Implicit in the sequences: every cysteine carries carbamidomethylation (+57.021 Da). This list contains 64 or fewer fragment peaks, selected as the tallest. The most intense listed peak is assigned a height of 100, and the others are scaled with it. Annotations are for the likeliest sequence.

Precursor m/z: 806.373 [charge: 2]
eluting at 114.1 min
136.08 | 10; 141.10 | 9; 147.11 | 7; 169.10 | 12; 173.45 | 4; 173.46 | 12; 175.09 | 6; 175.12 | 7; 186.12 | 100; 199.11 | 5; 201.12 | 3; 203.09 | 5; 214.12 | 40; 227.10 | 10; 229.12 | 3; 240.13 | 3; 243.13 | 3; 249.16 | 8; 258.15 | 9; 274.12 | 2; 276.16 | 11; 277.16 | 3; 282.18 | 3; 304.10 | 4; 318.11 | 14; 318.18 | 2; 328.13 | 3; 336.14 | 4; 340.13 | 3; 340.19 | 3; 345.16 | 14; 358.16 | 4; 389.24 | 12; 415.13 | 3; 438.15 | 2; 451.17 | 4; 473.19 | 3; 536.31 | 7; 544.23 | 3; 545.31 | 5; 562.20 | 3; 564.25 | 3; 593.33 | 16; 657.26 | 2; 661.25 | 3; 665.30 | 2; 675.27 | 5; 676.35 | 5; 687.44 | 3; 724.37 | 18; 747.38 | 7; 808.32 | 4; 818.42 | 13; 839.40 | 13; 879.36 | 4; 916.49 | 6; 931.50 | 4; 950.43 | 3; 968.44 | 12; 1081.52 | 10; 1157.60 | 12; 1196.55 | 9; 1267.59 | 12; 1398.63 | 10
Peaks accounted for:
186.12 → a2
214.12 → b2
724.37 → y6
593.33 → y5
318.11 → internal MAD
345.16 → b3
839.40 → y7
968.44 → y8
1267.59 → y11
389.24 → y3
276.16 → y2
1081.52 → y9
1398.63 → y12
1196.55 → y10
258.15 → y2-H2O
536.31 → y4
147.11 → y1
175.09 → internal MA-CO
203.09 → internal MA
358.16 → internal DLE
336.14 → internal MGF
304.10 → internal DMG
451.17 → internal DMGF
201.12 → internal DL-CO
243.13 → internal LE
950.43 → y8-H2O
328.13 → b3-NH3
229.12 → internal DL
473.19 → internal DLED
318.18 → internal GFI
Candidate: NVMADLEDMGFIEK
Assignment confidence: secure
Alternative assignments: -
Modified residues: none; Formula: C69H110N16O24S2; Calculated mass: 1610.7320 Da; Share of listed intensity explained: 66%; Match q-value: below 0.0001; Species: Fusobacterium nucleatum; Order taken from the database: N1-V2
Further peaks fit a co-eluting peptide: LCNYCSGLCMPEIAAMGALER, 3+, precursor 806.03. Ions: y1 175.12, b2 274.12, y5 545.31, y6 676.35, y7 747.38, y8 818.42, y9 931.50, y11 1157.60

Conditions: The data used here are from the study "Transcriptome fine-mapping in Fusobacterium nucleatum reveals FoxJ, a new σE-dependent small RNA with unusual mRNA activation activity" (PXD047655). Taxonomy: Fusobacterium nucleatum subsp. nucleatum ATCC 23726. Sample details: strain: ATCC 23726; material: cells; genome: NZ_CP028109.1. Enzyme: trypsin. Acquisition details: instrument Orbitrap Fusion, fragmentation HCD.